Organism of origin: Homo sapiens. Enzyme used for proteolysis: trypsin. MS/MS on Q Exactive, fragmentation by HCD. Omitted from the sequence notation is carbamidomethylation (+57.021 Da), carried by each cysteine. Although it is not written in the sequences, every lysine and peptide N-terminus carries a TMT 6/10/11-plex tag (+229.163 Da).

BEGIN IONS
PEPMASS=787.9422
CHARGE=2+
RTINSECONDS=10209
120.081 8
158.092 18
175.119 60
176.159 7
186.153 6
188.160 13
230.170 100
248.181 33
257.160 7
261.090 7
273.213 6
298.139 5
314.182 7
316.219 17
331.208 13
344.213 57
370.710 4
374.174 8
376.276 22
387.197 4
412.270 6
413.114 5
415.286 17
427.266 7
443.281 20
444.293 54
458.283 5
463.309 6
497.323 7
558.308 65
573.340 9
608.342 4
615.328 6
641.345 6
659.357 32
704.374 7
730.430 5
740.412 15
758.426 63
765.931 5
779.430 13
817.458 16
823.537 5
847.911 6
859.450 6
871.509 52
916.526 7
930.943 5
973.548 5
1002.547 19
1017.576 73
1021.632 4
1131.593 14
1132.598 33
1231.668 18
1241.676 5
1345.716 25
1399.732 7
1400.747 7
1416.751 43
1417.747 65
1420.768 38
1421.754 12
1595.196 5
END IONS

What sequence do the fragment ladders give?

The precursor at m/z 787.9422 with charge 2+ has a neutral mass of 1573.870 Da.

y series, read from the C-terminus, starting from water plus a proton (19.018):
y1 175.119: +156.101 = R
y(n) 331.208: +156.089 = a gap, perhaps R, or G + V
y(n) 444.293: +113.085 = L/I
y(n) 573.340: +129.047 = E
y(n) 704.374: +131.034 = M
y(n) 817.458: +113.084 = L/I
y(n) 916.526: +99.068 = V
y(n) 1017.576: +101.050 = T
y(n) 1132.598: +115.022 = D
y(n) 1231.668: +99.070 = V
Whole peptide (MH+) minus the last y ion: 343.21 = N with the terminal +229.16

From a start of one proton (1.007), the b ions read from the N-terminal end:
b1 344.213: +343.206 = N with the terminal +229.16
b2 443.281: +99.068 = V
b3 558.308: +115.027 = D
b4 659.357: +101.049 = T
b5 758.426: +99.069 = V
b6 871.509: +113.083 = L/I
b7 1002.547: +131.038 = M
b8 1131.593: +129.046 = E

These singly charged ions give only part of the sequence: NVDTVLMEL[gap 156.089]R. Leu and Ile weigh the same, so both are written L.

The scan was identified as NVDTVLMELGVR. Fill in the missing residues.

156.089 = GV (calculated 156.090)
Peptide mass: 1573.870 Da (calculated).

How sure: 0.99
Labelled peaks: y1+ +R = 175.119, y3+ +GV = 331.208, y4+ +L = 444.293, y5+ +E = 573.340, y6+ +M = 704.374, y7+ +L = 817.458, y8+ +V = 916.526, y9+ +T = 1017.576, y10+ +D = 1132.598, y11+ +V = 1231.668, b1+ +N = 344.213, b2+ +V = 443.281, b3+ +D = 558.308, b4+ +T = 659.357, b5+ +V = 758.426, b6+ +L = 871.509, b7+ +M = 1002.547, b8+ +E = 1131.593, y1-NH3+ = 158.092, y2-NH3+ = 257.160, y3-NH3+ = 314.182, y4-NH3+ = 427.266, b4-H2O+ = 641.345, b5-H2O+ = 740.412, a1+ = 316.219, a2+ = 415.286, a5+ = 730.430, precursor-NH3++ = 779.430, internal-ME = 261.090, internal-LME = 374.174, whole tag = 230.170